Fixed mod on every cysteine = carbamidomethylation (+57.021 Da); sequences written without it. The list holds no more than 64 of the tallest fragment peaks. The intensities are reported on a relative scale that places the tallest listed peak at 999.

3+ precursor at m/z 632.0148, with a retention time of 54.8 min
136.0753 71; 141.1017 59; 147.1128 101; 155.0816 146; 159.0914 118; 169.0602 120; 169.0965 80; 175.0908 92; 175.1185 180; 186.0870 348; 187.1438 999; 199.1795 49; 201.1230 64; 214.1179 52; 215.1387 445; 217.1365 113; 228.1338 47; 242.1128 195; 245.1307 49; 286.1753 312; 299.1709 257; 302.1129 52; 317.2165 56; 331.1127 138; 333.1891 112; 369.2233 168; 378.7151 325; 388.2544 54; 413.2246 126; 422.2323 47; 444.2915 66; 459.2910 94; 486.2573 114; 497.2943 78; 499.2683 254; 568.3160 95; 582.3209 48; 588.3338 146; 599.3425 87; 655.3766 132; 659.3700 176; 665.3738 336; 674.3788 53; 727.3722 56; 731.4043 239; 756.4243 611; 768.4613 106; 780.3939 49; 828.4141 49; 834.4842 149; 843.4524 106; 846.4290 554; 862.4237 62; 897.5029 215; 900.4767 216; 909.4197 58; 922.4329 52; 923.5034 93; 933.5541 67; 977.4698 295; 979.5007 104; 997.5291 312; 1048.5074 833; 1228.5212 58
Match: GQIIKDIEPGSPAEAAGLK, 0.99
Mods: none | Theoretical neutral mass: 1893.0207 Da | Error: +1.0 ppm | Intensity explained: 38% | Cleavages seen: 14 of 18 | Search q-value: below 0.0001 | Order taken from the database: G1-Q2, I4-D6, G17-L18
Ions assigned: {"147.1128": "y1", "317.2165": "y3", "388.2544": "y4", "459.2910": "y5", "588.3338": "y6", "659.3700": "y7", "756.4243": "y8", "378.7151": "y8(2+)", "843.4524": "y9", "422.2323": "y9(2+)", "900.4767": "y10", "997.5291": "y11", "499.2683": "y11(2+)", "186.0870": "b2", "299.1709": "b3", "655.3766": "b6", "768.4613": "b7", "897.5029": "b8", "413.2246": "y9-H2O(2+)", "169.0602": "b2-NH3", "242.1128": "internal PGS", "486.2573": "internal KDIE"}
Likely co-fragmented peptide: MLIEHDSTWDPAQPPR (3+), giving y1 175.1185, b2 245.1307, y3 369.2233, y5 568.3160, y6 665.3738, y7 780.3939, b10 1228.5212

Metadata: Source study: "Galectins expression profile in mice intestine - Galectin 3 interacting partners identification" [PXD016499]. The biological material was derived from Mus musculus. Sample conditions: strain: C57BL/6; material: jejunum enterocytes. Cleaved with trypsin. The spectra were recorded with HCD fragmentation.